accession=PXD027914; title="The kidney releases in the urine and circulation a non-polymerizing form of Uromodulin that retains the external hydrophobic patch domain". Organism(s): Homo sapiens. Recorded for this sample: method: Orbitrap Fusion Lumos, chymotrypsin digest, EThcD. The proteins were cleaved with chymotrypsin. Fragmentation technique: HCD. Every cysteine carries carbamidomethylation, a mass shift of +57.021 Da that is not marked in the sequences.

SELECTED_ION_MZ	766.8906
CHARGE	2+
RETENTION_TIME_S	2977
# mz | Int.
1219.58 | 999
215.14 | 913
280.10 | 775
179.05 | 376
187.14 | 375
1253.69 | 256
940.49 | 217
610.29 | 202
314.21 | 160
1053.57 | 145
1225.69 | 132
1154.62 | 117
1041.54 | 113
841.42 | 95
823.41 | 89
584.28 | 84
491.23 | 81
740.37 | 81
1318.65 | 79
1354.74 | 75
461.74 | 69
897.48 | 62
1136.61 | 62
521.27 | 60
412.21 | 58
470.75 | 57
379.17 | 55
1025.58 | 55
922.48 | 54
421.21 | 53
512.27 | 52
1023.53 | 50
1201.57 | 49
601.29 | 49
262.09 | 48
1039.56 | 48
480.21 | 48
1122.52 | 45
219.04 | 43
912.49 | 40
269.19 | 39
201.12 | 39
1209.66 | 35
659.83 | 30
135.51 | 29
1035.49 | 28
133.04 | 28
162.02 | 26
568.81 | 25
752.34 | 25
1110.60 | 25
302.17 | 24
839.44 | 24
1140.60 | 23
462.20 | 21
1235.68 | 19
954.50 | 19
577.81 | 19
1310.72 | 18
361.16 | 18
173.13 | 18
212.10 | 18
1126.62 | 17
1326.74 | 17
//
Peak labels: y1 (179.05); y2 (280.10); y3 (379.17); y4 (480.21); y10 (1035.49); y11 (1122.52); y12 (1219.58); y12++ (610.29); y13 (1318.65); y13++ (659.83); b2 (215.14); b3 (314.21); b9 (897.48); b10 (954.50); b11 (1053.57); b12 (1154.62); b12++ (577.81); b13 (1253.69); b14 (1354.74); y2-H2O (262.09); y3-H2O (361.16); y4-H2O (462.20); y12-H2O (1201.57); y12-H2O++ (601.29); b12-H2O (1136.61); b12-H2O++ (568.81); b13-H2O (1235.68); a2 (187.14); a11 (1025.58); a12 (1126.62); a13 (1225.69); a14 (1326.74); internal-VT-CO (173.13); internal-VT (201.12); internal-TVT (302.17); internal-PSGRAD (584.28); imm. C(cam) (133.04)
Best match: TLVPSGRADGVTVTC
Probability: 99%
Modifications: only the fixed ones; Error: +0.1 ppm; Share of listed intensity explained: 78%; Bond coverage: 10 of 14; Protein match: Nectin-2 (NECTIN2, Q92692); Taxon: Homo sapiens; Precursor neutral mass: 1531.767 Da; Order not fixed by the main ion series: T1-L2, G6-D9